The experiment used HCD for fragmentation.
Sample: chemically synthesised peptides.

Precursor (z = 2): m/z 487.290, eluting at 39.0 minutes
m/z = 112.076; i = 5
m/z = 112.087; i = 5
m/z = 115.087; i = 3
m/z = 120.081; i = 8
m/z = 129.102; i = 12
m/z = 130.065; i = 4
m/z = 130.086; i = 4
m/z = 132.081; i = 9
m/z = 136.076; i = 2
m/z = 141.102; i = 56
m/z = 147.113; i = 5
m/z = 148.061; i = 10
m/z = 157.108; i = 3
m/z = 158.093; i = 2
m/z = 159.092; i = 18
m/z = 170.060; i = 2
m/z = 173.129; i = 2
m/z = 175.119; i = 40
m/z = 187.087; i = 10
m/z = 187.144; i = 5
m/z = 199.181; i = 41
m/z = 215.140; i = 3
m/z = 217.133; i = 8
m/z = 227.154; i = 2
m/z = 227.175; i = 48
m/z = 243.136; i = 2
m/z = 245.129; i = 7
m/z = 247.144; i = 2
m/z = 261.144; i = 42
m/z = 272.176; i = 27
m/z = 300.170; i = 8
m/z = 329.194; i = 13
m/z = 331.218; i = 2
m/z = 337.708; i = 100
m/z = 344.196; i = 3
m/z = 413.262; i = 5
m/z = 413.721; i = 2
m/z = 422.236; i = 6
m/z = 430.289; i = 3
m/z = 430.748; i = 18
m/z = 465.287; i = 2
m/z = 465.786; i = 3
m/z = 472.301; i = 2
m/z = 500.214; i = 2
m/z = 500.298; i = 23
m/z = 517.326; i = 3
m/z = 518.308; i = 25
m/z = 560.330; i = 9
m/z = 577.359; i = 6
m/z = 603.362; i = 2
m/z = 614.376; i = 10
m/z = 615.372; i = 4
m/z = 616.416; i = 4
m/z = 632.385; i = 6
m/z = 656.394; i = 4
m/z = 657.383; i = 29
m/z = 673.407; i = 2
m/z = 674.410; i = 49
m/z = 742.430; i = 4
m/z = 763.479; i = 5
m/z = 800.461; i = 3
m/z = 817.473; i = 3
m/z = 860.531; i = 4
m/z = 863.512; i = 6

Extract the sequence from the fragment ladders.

The precursor's neutral mass is 972.565 Da, given m/z 487.290 and charge 2+.

y ladder, starting at 19.018 for water plus a proton, read from the C-terminus:
y1 175.119: +156.101 = R
y2 331.218: +156.099 = R
y3 430.289: +99.071 = V
y4 577.359: +147.070 = F
y5 674.410: +97.051 = P
What is left from the last y ion to MH+: 299.16 = a gap (could be L/I + W, in either order)

So far the sequence reads <gap 299.16>PFVRR, with masses in place of the unread parts.

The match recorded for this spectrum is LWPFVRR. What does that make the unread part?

Gap 299.16 -> LW (299.163)
The whole peptide comes to 972.566 Da, against 972.565 measured.

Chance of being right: 0.99
Explained peaks:
175.119	y1
331.218	y2
430.289	y3
577.359	y4
674.410	y5
337.708	y5^2
430.748	y6^2
300.170	b2
157.108	y1-H2O
158.093	y1-NH3
413.262	y3-NH3
560.330	y4-NH3
657.383	y5-NH3
329.194	y5-NH3^2
422.236	y6-NH3^2
272.176	a2
217.133	PF-CO internal
245.129	PF internal
247.144	FV internal
344.196	PFV internal
500.298	PFVR internal
112.087	imm(R-NH3)
120.081	imm(F)
159.092	imm(W)